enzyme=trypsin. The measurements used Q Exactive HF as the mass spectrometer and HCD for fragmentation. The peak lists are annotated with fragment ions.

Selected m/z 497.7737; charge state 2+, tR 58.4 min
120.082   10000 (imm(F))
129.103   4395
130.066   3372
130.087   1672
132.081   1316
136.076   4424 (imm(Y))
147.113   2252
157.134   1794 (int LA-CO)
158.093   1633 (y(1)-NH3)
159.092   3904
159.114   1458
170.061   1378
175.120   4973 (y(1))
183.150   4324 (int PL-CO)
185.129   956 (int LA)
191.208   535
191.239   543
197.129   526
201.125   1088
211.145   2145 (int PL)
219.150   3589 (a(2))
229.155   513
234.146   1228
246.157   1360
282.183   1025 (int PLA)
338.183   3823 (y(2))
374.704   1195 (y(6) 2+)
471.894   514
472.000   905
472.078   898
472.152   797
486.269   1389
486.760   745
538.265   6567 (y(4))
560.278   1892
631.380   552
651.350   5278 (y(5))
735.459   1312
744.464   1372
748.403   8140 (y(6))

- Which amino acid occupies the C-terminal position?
  Arginine, symbol R.

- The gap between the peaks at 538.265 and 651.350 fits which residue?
  The distance between the peaks is 113.085, which fits the residue mass of leucine or isoleucine (L/I), 113.084.

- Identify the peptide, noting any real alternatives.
  VFPLAEYR (secure)

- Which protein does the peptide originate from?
  Transcriptional regulator Kaiso (ZBTB33, Q86T24), residues 530 to 537.

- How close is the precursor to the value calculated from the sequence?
  m/z calculated: 497.7715. Resulting error: +4.5 ppm.

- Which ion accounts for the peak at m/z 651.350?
  The peak at m/z 651.350 is the ion y(5), which here means the last 5 residues (LAEYR), charge 1+.